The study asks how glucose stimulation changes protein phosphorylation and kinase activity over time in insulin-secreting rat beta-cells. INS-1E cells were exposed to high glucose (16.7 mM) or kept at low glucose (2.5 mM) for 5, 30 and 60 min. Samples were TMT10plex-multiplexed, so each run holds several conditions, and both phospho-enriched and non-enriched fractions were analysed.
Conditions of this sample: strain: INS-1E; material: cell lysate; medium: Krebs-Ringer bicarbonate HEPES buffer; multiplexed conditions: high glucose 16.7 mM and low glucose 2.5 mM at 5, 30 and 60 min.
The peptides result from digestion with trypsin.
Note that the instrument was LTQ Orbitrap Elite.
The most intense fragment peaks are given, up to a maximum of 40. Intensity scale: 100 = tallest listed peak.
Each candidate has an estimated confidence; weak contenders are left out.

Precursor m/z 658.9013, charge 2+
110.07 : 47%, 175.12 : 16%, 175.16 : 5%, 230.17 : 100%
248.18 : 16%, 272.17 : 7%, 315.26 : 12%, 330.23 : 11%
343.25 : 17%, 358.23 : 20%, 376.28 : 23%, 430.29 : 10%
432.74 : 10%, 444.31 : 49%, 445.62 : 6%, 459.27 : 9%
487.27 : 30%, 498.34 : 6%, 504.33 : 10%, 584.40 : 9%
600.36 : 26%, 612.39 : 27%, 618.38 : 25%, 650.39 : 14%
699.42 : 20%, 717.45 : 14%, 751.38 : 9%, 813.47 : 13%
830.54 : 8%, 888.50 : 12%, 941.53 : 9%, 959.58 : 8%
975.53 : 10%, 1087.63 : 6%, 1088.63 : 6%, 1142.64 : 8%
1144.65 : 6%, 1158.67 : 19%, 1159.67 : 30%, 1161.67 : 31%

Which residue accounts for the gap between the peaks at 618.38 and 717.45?
Between the peaks lies a gap of 99.07, matching valine (V), for which the residue mass is 99.07.

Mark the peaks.
376.28 (y1 +K(tmt)), 504.33 (y2 +Q), 618.38 (y3 +N), 717.45 (y4 +V), 830.54 (y5 +L), 959.58 (y6 +E), 358.23 (b1 +(tmt)-Q), 487.27 (b2 +E), 600.36 (b3 +L), 699.42 (b4 +V), 813.47 (b5 +N), 941.53 (b6 +Q), 330.23 (a1), 459.27 (a2), 650.39 (prec-NH3²⁺), 230.17 (cleaved tag)

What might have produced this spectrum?
(tmt)-QELVNQK(tmt) - almost certain, 99%

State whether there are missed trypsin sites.
No.

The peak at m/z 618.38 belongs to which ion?
m/z 618.38 is assigned as y3, that is, the last 3 residues (NQK), charge 1+.